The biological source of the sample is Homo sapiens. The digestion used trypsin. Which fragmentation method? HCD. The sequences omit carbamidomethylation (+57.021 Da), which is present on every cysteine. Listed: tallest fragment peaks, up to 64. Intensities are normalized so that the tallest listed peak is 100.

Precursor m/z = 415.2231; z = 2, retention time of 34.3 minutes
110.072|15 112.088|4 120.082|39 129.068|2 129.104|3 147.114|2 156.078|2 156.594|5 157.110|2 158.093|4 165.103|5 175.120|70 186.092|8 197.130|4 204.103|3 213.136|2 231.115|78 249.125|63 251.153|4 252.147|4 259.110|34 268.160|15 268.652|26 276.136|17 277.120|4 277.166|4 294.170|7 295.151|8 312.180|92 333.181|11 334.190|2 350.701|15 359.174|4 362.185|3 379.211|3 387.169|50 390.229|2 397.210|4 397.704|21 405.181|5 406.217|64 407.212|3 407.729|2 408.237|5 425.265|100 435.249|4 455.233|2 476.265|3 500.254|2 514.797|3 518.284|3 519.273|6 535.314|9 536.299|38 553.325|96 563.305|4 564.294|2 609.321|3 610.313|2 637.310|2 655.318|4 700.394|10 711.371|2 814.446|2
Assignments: 175.120 y1; 312.180 y2; 425.265 y3; 553.325 y4; 277.166 y4++; 700.394 y5; 350.701 y5++; 277.120 b2; 405.181 b3; 655.318 b5; 157.110 y1-H2O; 158.093 y1-NH3; 294.170 y2-H2O; 295.151 y2-NH3; 408.237 y3-NH3; 535.314 y4-H2O; 536.299 y4-NH3; 268.652 y4-NH3++; 259.110 b2-H2O; 387.169 b3-H2O; 500.254 b4-H2O; 637.310 b5-H2O; 249.125 a2; 406.217 precursor-H2O++; 251.153 LH internal; 276.136 FQ internal; 379.211 QLH internal; 110.072 imm(H); 112.088 imm(R-NH3); 120.082 imm(F)
First choice: EFQLHR
Confidence: firm
Mods: none | Formula: C37H56N12O10 | Precursor error: +8.9 ppm | From protein: Kelch repeat and BTB domain-containing protein 4 (KBTBD4, Q9NVX7) | Residues whose order the peaks leave open: none